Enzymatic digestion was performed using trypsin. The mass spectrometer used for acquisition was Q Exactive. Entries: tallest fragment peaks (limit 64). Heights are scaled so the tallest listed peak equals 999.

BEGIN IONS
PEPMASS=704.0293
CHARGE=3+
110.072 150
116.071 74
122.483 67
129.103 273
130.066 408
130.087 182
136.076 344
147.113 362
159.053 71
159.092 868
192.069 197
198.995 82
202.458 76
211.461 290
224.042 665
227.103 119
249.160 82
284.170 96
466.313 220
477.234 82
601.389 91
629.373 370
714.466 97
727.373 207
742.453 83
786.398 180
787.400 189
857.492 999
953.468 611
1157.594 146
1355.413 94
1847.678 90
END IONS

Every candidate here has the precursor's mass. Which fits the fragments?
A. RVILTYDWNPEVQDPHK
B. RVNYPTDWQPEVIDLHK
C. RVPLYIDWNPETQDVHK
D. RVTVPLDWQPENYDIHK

The answer is RVPLYIDWNPETQDVHK, option C. The counts of b and y ions that match are 2 for A, 2 for B, 10 for C and 2 for D.

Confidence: 0.99
Interpreted peaks:
857.49,b7
159.09,immonium W
953.47,y8
629.37,b5
147.11,y1
136.08,immonium Y
129.10,y1-H2O
466.31,b4
727.37,y6
130.09,y1-NH3
110.07,immonium H
1157.59,b9
227.10,internal-PE
714.47,a6
284.17,y2
742.45,b6
477.23,y8 2+